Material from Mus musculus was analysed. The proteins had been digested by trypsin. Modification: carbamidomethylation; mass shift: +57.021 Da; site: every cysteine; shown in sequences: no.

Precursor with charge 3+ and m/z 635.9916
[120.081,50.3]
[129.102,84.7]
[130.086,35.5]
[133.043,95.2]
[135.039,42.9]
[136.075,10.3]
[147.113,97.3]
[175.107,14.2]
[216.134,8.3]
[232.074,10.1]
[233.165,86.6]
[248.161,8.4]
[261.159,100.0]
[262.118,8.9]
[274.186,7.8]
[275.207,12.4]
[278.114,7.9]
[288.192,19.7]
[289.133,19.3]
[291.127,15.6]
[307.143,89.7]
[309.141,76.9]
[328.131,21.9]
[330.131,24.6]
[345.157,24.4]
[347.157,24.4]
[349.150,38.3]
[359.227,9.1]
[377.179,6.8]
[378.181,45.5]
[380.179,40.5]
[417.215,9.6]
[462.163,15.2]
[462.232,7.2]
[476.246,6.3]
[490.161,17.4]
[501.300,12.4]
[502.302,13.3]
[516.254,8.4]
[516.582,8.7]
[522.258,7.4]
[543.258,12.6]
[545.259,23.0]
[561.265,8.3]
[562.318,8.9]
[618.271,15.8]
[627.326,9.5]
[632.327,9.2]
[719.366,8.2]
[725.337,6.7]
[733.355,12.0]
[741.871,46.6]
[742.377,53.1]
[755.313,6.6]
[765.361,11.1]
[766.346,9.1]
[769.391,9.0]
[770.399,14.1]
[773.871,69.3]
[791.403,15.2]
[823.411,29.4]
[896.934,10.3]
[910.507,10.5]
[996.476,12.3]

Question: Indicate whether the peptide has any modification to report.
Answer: Yes, it bears oxidation on M9.

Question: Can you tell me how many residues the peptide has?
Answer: Residues: 17.

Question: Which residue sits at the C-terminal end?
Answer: Lysine, K.

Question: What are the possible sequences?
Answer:
  IFVPARNNM(+15.99)QSGVNNTK (99%)

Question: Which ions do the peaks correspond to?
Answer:
* 120.081 = imm F
* 129.102 = y1-H2O
* 130.086 = y1-NH3
* 147.113 = y1
* 233.165 = a2
* 248.161 = y2
* 261.159 = b2
* 476.246 = y4
* 516.254 = y14+++
* 632.327 = y6
* 719.366 = y7
* 725.337 = y13++
* 741.871 = y14-CH4SO++
* 742.377 = y14-CH4SO++ isotope
* 765.361 = y14-NH3++
* 773.871 = y14++
* 791.403 = y15-CH4SO++
* 823.411 = y15++
* 896.934 = y16++